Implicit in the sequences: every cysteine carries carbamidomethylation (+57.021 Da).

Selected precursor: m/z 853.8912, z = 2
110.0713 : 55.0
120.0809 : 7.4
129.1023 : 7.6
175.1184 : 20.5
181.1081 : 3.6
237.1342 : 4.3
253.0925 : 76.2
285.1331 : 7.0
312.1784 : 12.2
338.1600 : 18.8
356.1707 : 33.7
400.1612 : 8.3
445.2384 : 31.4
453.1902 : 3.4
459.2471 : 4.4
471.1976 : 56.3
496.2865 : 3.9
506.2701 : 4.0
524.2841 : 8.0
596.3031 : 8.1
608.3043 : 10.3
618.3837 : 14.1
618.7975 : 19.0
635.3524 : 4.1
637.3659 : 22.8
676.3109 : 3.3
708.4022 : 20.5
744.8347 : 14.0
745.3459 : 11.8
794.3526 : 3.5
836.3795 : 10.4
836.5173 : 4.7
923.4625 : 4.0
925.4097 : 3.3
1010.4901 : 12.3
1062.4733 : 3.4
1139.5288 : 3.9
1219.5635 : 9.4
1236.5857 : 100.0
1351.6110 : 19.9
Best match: AFHDPESAQQHFHR
Reliability: confident
Other contenders: nothing close
Mods: none
Molecular formula: C75H103N25O22
Theoretical neutral mass: 1705.7710 Da
Mass error: -1.8 ppm
Precursor neutral mass: 1705.768 Da
Order not fixed by the main ion series: A1-F2, A8-Q10
Peak labels:
110.0713 : 55.0 H immonium
120.0809 : 7.4 F immonium
129.1023 : 7.6 unassigned
175.1184 : 20.5 y1
181.1081 : 3.6 unassigned
237.1342 : 4.3 unassigned
253.0925 : 76.2 internal-HD
285.1331 : 7.0 internal-FH
312.1784 : 12.2 y2
338.1600 : 18.8 b3-H2O
356.1707 : 33.7 b3
400.1612 : 8.3 internal-FHD
445.2384 : 31.4 unassigned
453.1902 : 3.4 b4-H2O
459.2471 : 4.4 y3
471.1976 : 56.3 b4
496.2865 : 3.9 unassigned
506.2701 : 4.0 unassigned
524.2841 : 8.0 unassigned
596.3031 : 8.1 y4
608.3043 : 10.3 unassigned
618.3837 : 14.1 unassigned
618.7975 : 19.0 y10²⁺
635.3524 : 4.1 unassigned
637.3659 : 22.8 unassigned
676.3109 : 3.3 y11²⁺
708.4022 : 20.5 unassigned
744.8347 : 14.0 y12²⁺
745.3459 : 11.8 unassigned
794.3526 : 3.5 unassigned
836.3795 : 10.4 unassigned
836.5173 : 4.7 unassigned
923.4625 : 4.0 y7
925.4097 : 3.3 unassigned
1010.4901 : 12.3 y8
1062.4733 : 3.4 unassigned
1139.5288 : 3.9 y9
1219.5635 : 9.4 y10-NH3
1236.5857 : 100.0 y10
1351.6110 : 19.9 y11

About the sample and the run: The sample originates from Homo sapiens. The spectra were recorded with HCD fragmentation.